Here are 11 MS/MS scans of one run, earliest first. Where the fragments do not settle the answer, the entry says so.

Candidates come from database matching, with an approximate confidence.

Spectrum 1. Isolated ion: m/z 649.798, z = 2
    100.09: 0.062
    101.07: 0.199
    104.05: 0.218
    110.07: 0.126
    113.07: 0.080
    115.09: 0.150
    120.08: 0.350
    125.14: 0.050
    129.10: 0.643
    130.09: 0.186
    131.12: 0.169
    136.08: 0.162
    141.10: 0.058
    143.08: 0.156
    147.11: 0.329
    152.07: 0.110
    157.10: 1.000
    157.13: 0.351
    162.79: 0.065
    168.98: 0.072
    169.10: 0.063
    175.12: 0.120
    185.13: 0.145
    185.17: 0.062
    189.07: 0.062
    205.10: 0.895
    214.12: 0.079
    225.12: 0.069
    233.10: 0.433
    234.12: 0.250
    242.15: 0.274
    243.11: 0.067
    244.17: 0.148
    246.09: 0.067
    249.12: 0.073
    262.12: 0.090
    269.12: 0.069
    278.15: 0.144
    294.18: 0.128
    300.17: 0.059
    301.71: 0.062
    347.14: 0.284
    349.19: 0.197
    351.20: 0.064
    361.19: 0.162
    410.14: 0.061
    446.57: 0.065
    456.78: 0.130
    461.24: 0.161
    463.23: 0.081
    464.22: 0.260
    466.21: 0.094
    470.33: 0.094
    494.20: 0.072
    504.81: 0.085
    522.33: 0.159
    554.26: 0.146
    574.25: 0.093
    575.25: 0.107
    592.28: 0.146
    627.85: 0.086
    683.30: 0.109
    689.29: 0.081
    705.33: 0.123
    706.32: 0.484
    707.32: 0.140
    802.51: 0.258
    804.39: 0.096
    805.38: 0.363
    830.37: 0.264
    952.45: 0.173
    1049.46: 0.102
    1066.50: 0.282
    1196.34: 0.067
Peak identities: y1 147.11, y2 278.15, y3 349.19, y4 464.22, y5 592.28, y6 706.32, y7 805.38, y8 952.45, y9 1066.50, b2 233.10, b3 347.14, b4 494.20, b6 707.32, y1-H2O 129.10, y1-NH3 130.09, y5-NH3 575.25, y9-NH3 1049.46, b6-H2O 689.29, a2 205.10, a4 466.21, internal-VN 214.12, internal-NF-CO 234.12, internal-NQ 243.11, internal-MN 246.09, internal-NF 262.12, internal-NFV 361.19, Q immonium 101.07, M immonium 104.05, F immonium 120.08
Proposed sequence: TMNFVNQN[Deamidated]AMK
Probability correct: 90%
Next best: TMNFVNQ[Deamidated]NAMK (confidence 5%)
Modified residues: deamidation on N8 | Stretches of unproven order: T1-M2

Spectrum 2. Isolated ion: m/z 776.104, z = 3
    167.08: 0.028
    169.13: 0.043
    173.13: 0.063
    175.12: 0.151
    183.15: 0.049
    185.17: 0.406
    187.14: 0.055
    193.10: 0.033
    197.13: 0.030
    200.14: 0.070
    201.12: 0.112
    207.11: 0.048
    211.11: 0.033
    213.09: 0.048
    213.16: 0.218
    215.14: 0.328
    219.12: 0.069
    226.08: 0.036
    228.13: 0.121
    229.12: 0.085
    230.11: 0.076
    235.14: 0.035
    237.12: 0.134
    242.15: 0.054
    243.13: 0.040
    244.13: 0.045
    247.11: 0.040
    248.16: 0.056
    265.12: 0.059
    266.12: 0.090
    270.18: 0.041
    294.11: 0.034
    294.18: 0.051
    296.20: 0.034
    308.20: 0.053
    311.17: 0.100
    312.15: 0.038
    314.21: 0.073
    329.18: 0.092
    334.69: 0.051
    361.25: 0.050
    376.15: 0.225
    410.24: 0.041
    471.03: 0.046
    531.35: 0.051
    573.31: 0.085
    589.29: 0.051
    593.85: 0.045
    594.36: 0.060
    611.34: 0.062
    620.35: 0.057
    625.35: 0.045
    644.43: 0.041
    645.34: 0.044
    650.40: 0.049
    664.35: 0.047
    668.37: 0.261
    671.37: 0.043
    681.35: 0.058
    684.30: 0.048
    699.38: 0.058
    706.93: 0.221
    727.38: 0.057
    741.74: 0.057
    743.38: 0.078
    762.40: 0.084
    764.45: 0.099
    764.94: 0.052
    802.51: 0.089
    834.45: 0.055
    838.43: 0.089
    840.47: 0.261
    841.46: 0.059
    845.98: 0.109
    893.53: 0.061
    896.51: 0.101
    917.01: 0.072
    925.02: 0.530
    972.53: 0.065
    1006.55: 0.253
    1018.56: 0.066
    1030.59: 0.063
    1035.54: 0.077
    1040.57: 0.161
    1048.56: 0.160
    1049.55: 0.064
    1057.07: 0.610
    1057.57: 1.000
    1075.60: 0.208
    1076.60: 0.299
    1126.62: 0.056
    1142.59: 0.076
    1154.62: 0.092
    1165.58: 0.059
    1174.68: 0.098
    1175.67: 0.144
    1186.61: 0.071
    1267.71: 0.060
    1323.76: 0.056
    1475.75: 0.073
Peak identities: y1 175.12, y10^2 593.85, y11^2 650.40, y12^2 706.93, y13^2 764.45, y14^2 845.98, y15^2 896.51, y16^2 925.02, y17^2 1006.55, y17^3 671.37, y18^2 1057.07, b2 213.16, b3 314.21, y18-NH3^2 1048.56, b3-H2O 296.20, a2 185.17, internal-HAG 266.12, y10^2 iso1 594.36, y18^2 iso1 1057.57
Proposed sequence: VITYGTYDLLHAGHINLLRR selected as M+1
Probability correct: 99%
Next best: none
Modified residues: none | Stretches of unproven order: V1-I2, H11-R19

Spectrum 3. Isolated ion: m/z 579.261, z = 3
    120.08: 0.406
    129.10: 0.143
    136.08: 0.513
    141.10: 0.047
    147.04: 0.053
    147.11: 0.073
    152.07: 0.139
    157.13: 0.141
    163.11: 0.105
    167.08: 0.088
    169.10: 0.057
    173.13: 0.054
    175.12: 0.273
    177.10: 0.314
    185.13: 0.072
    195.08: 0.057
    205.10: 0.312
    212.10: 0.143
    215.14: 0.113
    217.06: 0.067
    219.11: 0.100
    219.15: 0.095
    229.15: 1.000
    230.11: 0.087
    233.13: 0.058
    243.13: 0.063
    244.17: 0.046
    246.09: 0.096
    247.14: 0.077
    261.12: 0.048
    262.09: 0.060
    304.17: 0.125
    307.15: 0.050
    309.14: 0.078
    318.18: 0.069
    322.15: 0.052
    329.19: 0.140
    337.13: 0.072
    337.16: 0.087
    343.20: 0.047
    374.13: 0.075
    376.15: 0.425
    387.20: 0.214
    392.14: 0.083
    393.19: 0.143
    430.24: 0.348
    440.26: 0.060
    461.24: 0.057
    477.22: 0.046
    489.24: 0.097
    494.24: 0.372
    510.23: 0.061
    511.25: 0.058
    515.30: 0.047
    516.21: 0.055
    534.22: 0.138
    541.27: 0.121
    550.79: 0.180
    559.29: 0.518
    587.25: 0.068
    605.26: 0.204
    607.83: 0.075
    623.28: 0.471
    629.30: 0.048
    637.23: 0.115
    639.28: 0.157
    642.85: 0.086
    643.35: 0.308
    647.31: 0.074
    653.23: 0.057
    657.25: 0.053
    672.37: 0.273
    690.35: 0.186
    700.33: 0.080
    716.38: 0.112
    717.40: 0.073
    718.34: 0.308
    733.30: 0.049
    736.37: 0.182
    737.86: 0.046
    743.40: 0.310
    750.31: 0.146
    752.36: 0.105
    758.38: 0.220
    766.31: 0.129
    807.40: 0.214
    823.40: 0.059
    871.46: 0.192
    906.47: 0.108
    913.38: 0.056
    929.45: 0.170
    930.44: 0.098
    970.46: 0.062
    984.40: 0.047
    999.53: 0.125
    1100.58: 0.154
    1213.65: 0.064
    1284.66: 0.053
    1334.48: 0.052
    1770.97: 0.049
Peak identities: y1 175.12, y3^2 205.10, y4 510.23, y5 639.28, y6 752.36, y7 823.40, y12^2 737.86, b2 262.09, b5 637.23, b6 750.31, b7 913.38, y9-H2O^2 541.27, b6-NH3 733.30, Y immonium 136.08
Proposed sequence: M[Oxidation]NPYDLYALETAM[Dioxidation]R
Probability correct: 35%
Next best: none

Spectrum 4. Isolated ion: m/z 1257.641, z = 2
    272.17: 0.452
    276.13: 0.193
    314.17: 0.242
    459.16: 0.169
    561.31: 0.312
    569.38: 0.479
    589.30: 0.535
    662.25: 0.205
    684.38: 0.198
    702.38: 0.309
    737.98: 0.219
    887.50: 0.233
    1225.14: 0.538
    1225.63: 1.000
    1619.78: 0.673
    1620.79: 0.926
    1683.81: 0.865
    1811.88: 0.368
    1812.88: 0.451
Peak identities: y2 272.17, y5 569.38, y15 1683.81, y16 1811.88, b3 276.13, b6 589.30, b7 702.38, b9 887.50, b7-H2O 684.38, a6 561.31, prec-CH4SO^2 1225.14, internal-LEA 314.17, y16 iso1 1812.88
Proposed sequence: GAFLEAIKGSTTYM[Oxidation]DEVDVVVPR selected as M+1
Probability correct: 90%
Next best: none
Modified residues: oxidation on M14 | Stretches of unproven order: G1-F3, L4-A6, S10-D18, P22-R23

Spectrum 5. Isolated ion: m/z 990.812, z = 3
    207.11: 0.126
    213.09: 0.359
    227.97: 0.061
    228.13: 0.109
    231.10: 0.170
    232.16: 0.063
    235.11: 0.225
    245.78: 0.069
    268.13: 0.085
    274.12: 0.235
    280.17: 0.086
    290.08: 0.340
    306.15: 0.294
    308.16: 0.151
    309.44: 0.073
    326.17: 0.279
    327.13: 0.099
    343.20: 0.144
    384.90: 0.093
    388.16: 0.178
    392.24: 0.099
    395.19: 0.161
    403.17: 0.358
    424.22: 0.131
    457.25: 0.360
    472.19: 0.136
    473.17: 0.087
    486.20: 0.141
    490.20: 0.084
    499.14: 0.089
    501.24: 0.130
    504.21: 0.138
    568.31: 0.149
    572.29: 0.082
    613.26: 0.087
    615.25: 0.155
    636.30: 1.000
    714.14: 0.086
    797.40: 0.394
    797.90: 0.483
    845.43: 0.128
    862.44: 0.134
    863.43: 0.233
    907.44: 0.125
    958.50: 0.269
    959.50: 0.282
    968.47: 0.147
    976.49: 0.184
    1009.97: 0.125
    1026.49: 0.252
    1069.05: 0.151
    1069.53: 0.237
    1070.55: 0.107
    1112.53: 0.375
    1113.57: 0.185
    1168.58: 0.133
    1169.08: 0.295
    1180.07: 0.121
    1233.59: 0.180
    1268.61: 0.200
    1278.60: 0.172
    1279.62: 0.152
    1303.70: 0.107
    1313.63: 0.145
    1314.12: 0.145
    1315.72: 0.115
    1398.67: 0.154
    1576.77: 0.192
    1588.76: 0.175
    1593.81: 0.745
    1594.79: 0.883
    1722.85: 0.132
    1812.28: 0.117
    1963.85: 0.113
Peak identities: y3 424.22, y5 636.30, y7 863.43, y8 1026.49, y10 1268.61, y13 1593.81, y13^2 797.40, y14 1722.85, y18^2 1112.53, y19^2 1169.08, y20^2 1233.59, y21^2 1313.63, b2 231.10, b4 504.21, y7-H2O 845.43, y13-NH3 1576.77, b2-H2O 213.09, b3-H2O 326.17, b4-H2O 486.20, b5-H2O 615.25, internal-PDN 327.13, internal-LC[Carbamidomethyl]E 403.17, internal-C[Carbamidomethyl]EIS 490.20, y13^2 iso1 797.90
Proposed sequence: ETLC[Carbamidomethyl]EISWN[Deamidated]LEPVENKYNIPDNYK selected as M+1
Probability correct: 65%
Next best: ETLC[Carbamidomethyl]EISWNLEPVENKYNIPDNYK selected as M+2 (confidence 15%); ETLC[Carbamidomethyl]EISWNLEPVEN[Deamidated]KYNIPDNYK selected as M+1 (confidence 5%)

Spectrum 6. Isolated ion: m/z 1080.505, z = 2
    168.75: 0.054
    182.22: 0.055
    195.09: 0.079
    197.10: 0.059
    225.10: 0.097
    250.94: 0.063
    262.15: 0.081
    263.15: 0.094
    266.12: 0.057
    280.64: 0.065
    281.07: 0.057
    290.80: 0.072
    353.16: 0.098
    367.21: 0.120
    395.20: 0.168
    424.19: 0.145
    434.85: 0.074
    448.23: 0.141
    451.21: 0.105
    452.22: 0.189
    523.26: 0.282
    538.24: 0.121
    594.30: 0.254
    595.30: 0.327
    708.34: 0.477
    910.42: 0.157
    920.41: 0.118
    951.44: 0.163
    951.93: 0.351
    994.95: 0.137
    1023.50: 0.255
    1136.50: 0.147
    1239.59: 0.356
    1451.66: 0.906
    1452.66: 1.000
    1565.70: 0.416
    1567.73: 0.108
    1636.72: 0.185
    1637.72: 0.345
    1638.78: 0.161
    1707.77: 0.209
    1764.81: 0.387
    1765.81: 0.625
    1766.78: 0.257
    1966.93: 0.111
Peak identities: y2 262.15, y3 448.23, y4 595.30, y6 910.42, y7 1023.50, y9 1239.59, y11 1451.66, y12 1565.70, y13 1636.72, y14 1707.77, y15 1764.81, y16^2 951.44, y17^2 994.95, b4 395.20, b5 452.22, b6 523.26, b7 594.30, b8 708.34, b10 920.41, b12 1136.50, a4 367.21, internal-HG 195.09, internal-SH-CO 197.10, internal-SH 225.10, internal-HGA 266.12, internal-SHGA 353.16, y11 iso1 1452.66, y13 iso1 1637.72, y15 iso1 1765.81
Proposed sequence: AVSHGAANPDTDIWEFWSR selected as M+1
Probability correct: 99%
Next best: none
Modified residues: none | Stretches of unproven order: A1-V2, P9-D10, T11-D12, W14-E15, S18-R19

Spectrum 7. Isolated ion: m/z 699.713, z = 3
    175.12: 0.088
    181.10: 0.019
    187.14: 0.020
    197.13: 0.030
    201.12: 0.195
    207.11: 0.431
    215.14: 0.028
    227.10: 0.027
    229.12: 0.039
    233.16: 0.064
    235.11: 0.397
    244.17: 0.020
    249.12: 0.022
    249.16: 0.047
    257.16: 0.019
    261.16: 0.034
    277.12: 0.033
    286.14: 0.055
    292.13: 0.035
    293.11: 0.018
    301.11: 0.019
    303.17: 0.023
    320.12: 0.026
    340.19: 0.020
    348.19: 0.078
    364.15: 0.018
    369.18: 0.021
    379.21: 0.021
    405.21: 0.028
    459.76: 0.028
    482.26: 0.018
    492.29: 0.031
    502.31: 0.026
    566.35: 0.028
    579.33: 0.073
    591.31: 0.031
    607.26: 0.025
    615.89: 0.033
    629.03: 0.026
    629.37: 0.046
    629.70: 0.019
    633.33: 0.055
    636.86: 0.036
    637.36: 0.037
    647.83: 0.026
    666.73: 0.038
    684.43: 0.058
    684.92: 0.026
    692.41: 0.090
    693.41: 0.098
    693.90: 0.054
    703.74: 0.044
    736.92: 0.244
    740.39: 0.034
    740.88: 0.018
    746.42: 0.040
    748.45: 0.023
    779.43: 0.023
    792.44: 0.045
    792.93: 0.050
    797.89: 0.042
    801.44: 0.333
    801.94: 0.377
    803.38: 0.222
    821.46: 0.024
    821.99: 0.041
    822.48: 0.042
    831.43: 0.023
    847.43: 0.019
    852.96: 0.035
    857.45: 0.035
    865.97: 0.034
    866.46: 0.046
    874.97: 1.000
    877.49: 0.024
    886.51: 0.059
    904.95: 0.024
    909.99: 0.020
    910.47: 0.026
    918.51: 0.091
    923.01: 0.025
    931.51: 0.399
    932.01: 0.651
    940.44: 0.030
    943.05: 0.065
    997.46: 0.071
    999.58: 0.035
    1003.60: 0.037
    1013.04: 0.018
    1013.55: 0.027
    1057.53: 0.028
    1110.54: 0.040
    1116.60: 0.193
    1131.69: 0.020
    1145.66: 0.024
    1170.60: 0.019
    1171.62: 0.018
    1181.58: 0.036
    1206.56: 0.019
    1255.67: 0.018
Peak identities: y1 175.12, y4 492.29, y5 579.33, y6 692.41, y7 821.46, y8 918.51, y8^2 459.76, y10 1116.60, y11^2 636.86, y13^2 736.92, y14^2 801.44, y15^2 874.97, y16^2 931.51, y17^2 1013.04, b2 235.11, b3 348.19, y2-NH3 257.16, y11-NH3 1255.67, y14-H2O^2 792.44, y14-NH3^2 792.93, y15-H2O^2 865.97, y15-NH3^2 866.46, y16-NH3^2 923.01, a2 207.11, internal-SL 201.12, internal-PE 227.10, internal-IF-CO 233.16, internal-FE-CO 249.12, internal-IF 261.16, internal-FE 277.12, internal-FES 364.15, internal-SFAV 405.21, y11^2 iso1 637.36, y14^2 iso1 801.94, y16^2 iso1 932.01, y17^2 iso1 1013.55
Proposed sequence: AYIFESLRPTPELSFAVR selected as M+1
Probability correct: 99%
Next best: none
Modified residues: none | Stretches of unproven order: S6-L7, P9-T10, F15-V17

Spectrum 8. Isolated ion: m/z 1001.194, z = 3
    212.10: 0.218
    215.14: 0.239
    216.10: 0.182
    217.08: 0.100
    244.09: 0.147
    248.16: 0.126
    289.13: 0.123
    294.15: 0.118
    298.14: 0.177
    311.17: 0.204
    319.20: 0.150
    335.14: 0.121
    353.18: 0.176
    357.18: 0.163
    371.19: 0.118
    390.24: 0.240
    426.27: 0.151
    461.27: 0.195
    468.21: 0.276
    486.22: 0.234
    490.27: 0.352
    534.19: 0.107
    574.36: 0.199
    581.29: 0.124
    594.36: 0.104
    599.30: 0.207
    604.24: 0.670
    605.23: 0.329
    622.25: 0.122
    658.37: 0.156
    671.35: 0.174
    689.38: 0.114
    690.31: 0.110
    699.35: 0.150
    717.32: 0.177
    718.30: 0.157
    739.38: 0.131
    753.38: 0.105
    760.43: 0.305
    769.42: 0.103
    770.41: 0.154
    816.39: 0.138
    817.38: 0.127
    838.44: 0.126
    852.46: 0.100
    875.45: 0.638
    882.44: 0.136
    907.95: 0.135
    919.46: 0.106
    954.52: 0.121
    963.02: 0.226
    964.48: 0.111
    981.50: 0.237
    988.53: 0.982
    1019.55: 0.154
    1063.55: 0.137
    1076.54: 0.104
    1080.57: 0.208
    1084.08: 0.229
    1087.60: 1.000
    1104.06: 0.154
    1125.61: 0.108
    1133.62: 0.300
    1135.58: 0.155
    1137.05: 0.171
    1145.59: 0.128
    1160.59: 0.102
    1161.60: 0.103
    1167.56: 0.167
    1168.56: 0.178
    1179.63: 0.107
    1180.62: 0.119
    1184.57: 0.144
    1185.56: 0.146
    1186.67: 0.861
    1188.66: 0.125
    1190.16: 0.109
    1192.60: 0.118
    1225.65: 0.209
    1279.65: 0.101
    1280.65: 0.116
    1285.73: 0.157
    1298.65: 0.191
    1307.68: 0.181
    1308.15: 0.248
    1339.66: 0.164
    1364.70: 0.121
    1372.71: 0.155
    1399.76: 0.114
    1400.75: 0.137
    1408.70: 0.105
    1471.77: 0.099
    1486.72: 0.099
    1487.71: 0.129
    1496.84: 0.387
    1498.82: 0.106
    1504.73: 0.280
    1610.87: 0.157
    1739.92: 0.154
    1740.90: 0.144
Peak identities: y2 248.16, y3 319.20, y4 390.24, y5 461.27, y6 574.36, y7 689.38, y8 760.43, y9 875.45, y10 988.53, y11 1087.60, y12 1186.67, y13 1285.73, y14 1399.76, y15 1496.84, y16 1610.87, y17 1739.92, y19^2 963.02, y20^2 1019.55, y21^2 1084.08, y22^2 1133.62, y23^2 1190.16, b2 217.08, b6 622.25, b14 1504.73, b17^2 907.95, y19-NH3^2 954.52, b5-NH3 534.19, b6-H2O 604.24, b7-H2O 717.32, b7-NH3 718.30, b8-H2O 816.39, b8-NH3 817.38, b14-H2O 1486.72, b14-NH3 1487.71, internal-NP 212.10, internal-EN-CO 216.10, internal-EN 244.09, internal-PNV 311.17, internal-YGN 335.14, internal-ADLA 371.19
Proposed sequence: ESYGNALVELGKENPNVVVLDADLAAATK selected as M+1
Probability correct: 99%
Next best: none
Modified residues: none | Stretches of unproven order: E1-S2, Y3-A6, G11-K12, T28-K29

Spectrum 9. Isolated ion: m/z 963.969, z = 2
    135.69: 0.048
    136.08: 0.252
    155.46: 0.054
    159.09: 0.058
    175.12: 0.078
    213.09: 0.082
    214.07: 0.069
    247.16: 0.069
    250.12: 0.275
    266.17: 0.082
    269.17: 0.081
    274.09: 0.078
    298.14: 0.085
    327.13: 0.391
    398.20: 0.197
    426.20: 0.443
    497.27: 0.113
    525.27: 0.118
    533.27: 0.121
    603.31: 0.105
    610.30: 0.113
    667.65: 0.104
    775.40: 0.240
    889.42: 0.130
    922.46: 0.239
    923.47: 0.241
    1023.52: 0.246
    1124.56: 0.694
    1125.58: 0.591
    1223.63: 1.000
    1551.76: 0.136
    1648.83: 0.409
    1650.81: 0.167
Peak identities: y1 175.12, y5 533.27, y7 775.40, y8 922.46, y9 1023.52, y10 1124.56, y11 1223.63, y14 1551.76, y15 1648.83, y11-H2O^2 603.31, a2 250.12, internal-PD 213.09, internal-PDN 327.13, internal-PDNV 426.20, internal-PDNVV 525.27, Y immonium 136.08
Proposed sequence: NYPDNVVTTFIEEAASR selected as M+1
Probability correct: 99%
Next best: none
Modified residues: none | Stretches of unproven order: N1-Y2, D4-V6, I11-E12, E13-S16

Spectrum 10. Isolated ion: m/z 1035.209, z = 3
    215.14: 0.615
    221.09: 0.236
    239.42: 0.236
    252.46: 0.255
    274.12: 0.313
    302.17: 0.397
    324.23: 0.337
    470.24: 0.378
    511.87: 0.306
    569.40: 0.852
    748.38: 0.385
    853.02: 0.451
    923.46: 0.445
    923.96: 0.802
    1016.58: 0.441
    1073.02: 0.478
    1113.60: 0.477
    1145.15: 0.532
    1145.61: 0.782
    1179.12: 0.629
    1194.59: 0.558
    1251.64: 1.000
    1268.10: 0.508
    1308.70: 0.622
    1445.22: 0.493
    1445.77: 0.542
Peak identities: y5 569.40, y9 1016.58, y10 1145.61, y22^2 1308.70, y24^2 1445.22, b2 215.14, b3 302.17, b15^2 923.46, b18^2 1073.02, b20^2 1194.59, b21^2 1268.10, b4-H2O 470.24, internal-SW 274.12, internal-PLL 324.23, b15^2 iso1 923.96
Proposed sequence: TLSWLFENHRELFGN[Deamidated]IEGNEFPLLVK
Probability correct: 35%
Next best: TLSWLFEN[Deamidated]HRELFGNIEGNEFPLLVK (confidence 30%); TLSWLFENHRELFGNIEGNEFPLLVK selected as M+1 (confidence 25%)

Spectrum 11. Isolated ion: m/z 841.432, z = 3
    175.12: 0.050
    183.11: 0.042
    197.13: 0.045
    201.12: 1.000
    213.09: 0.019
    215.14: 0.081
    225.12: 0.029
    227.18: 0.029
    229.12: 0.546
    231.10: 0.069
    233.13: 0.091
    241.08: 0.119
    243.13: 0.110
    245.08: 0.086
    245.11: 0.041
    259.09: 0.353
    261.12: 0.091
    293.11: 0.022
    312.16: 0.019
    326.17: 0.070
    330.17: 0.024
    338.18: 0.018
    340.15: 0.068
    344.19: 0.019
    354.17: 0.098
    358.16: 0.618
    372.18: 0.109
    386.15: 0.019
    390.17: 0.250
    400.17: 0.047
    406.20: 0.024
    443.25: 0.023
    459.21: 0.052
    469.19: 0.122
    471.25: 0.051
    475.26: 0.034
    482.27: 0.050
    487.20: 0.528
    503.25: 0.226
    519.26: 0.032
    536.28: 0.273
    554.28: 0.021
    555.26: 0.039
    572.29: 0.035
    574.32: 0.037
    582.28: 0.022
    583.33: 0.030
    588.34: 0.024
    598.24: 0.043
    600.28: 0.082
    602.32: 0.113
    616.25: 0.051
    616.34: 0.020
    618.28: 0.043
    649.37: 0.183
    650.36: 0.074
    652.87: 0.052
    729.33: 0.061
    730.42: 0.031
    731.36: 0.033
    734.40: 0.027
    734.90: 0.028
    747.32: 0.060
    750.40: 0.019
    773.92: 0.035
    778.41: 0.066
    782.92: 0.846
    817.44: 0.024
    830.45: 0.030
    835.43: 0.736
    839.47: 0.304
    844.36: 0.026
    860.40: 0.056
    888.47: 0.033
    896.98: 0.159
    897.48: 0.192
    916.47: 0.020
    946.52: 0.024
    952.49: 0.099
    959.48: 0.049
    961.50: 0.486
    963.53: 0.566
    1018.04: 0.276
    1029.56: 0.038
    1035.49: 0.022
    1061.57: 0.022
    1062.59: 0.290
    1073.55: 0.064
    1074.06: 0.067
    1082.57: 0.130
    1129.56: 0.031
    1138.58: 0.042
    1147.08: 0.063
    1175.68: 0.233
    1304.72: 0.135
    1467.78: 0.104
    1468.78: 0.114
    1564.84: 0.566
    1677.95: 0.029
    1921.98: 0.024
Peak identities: y1 175.12, y2 338.18, y4 536.28, y5 649.37, y6 778.41, y7 835.43, y8 963.53, y8^2 482.27, y9 1062.59, y10 1175.68, y10^2 588.34, y11 1304.72, y11^2 652.87, y12 1467.78, y12^2 734.40, y13 1564.84, y13^2 782.92, y14^2 839.47, y15^2 896.98, y16 1921.98, y16^2 961.50, y17^2 1018.04, y18^2 1082.57, y19^2 1147.08, b2 229.12, b3 358.16, b4 487.20, b5 600.28, b6 729.33, b7 844.36, y4-NH3 519.26, y13-H2O^2 773.92, y14-H2O^2 830.45, y15-NH3^2 888.47, y16-H2O^2 952.49, y18-H2O^2 1073.55, y19-NH3^2 1138.58, b3-H2O 340.15, b4-H2O 469.19, b5-H2O 582.28, a2 201.12, a3 330.17, a4 459.21, a5 572.29, internal-LE-CO 215.14, internal-LE-H2O 225.12, internal-EE-CO 231.10, internal-PY-CO 233.13, internal-EE-H2O 241.08, internal-LE 243.13, internal-ED 245.08, internal-EE 259.09, internal-PY 261.12, internal-YE 293.11, internal-DLP 326.17, internal-LEE-H2O 354.17, internal-LEE 372.18, internal-PYE 390.17, internal-YEL 406.20, internal-IEDL 471.25, internal-LPTY 475.26, internal-LPYE 503.25, internal-PYELV 602.32, internal-PYELVK 730.42, y12^2 iso1 734.90, y15^2 iso1 897.48, y12 iso1 1468.78
Proposed sequence: DLEEIEDLPYELVKGELPTYR selected as M+1
Probability correct: 99%
Next best: none
Modified residues: none | Stretches of unproven order: D1-L2, P18-T19

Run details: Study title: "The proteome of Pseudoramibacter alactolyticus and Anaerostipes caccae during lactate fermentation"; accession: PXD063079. The study's record names Anaerostipes caccae and Pseudoramibacter alactolyticus. Experimental condition: material: cells; time: mid-exponential phase. Protein cleavage by trypsin. The measurements used Q Exactive as the mass spectrometer and HCD for fragmentation.